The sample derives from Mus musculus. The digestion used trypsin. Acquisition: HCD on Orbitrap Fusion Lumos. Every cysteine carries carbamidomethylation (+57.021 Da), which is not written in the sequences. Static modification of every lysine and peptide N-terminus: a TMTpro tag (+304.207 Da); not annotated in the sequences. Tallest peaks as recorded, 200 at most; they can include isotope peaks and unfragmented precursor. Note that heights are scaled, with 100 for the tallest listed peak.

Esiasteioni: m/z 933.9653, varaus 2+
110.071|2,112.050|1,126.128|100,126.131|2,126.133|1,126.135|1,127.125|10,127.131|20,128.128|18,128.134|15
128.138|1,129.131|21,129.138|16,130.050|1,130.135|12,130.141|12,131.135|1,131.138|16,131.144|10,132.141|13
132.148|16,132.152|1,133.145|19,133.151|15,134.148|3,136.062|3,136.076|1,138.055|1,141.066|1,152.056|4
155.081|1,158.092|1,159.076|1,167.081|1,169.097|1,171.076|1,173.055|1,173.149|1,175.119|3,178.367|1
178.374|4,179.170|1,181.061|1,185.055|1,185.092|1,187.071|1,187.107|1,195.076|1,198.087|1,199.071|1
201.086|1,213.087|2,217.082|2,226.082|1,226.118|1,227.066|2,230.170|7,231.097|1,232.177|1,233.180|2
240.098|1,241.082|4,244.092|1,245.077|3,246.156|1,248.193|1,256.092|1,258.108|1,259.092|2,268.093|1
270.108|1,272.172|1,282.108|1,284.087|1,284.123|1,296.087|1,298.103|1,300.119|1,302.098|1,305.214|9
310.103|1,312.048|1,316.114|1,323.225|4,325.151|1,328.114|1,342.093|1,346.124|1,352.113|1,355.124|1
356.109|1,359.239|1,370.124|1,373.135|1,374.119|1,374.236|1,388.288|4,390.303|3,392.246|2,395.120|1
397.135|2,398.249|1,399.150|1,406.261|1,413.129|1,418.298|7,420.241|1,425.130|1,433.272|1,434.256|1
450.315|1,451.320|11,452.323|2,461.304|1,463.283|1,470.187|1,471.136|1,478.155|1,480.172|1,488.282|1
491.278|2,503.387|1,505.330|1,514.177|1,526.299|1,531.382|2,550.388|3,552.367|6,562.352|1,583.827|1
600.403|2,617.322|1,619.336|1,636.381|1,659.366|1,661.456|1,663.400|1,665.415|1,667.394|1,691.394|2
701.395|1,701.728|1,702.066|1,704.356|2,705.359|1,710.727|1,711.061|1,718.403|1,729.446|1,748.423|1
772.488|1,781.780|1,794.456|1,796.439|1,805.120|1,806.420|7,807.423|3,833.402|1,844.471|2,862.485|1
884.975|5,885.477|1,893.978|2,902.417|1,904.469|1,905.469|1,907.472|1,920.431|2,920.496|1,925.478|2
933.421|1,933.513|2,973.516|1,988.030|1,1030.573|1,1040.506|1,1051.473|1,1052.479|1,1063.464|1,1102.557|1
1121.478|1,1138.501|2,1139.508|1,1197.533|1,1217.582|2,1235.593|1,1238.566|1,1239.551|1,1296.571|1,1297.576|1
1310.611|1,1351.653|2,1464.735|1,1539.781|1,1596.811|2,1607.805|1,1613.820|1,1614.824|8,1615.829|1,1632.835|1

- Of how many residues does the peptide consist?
  10 residues in total.

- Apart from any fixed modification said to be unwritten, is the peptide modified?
  Yes, it bears phosphorylation on S3.

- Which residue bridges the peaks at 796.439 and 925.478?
  Gap: 129.039 | Match: glutamate (E) | Residue mass: 129.043

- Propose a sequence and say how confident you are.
    LLS[+79.9663]EDEEDTK (0.99)

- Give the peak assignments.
  tag reporter at 126.128, tag reporter at 126.131, tag reporter at 126.133, tag reporter at 126.135, tag reporter at 127.125, tag reporter at 127.131, tag reporter at 128.128, tag reporter at 128.134, tag reporter at 128.138, tag reporter at 129.131, tag reporter at 129.138, tag reporter at 130.135, tag reporter at 130.141, tag reporter at 131.135, tag reporter at 131.138, tag reporter at 131.144, tag reporter at 132.141, tag reporter at 132.148, tag reporter at 132.152, tag reporter at 133.145, tag reporter at 133.151, tag reporter at 134.148, tag ion at 305.214, internal-EDT-H2O at 328.114, internal-EDT at 346.124, internal-EDE-H2O at 356.109, internal-EDE at 374.119, a1+ at 390.303, b1+ at 418.298, y1+ at 451.320, y1+ M+1 at 452.323, a2+ at 503.387, b2+ at 531.382, y2+ at 552.367, b3-H3PO4+ at 600.403, y3+ at 667.394, b4-H3PO4+ at 729.446, y4+ at 796.439, b5-H3PO4+ at 844.471, precursor-H3PO4++ at 884.975, precursor-H3PO4++ M+1 at 885.477, y5-H2O+ at 907.472, y5+ at 925.478, b6-H3PO4+ at 973.516, y6+ at 1040.506, b7-H3PO4+ at 1102.557, b8-H3PO4+ at 1217.582, y8-H3PO4+ at 1238.566, y9-H3PO4+ at 1351.653

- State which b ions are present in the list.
  b1 and b2.

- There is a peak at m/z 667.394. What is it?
  That peak, m/z 667.394, is y3+: the last 3 residues (DTK), charge 1+.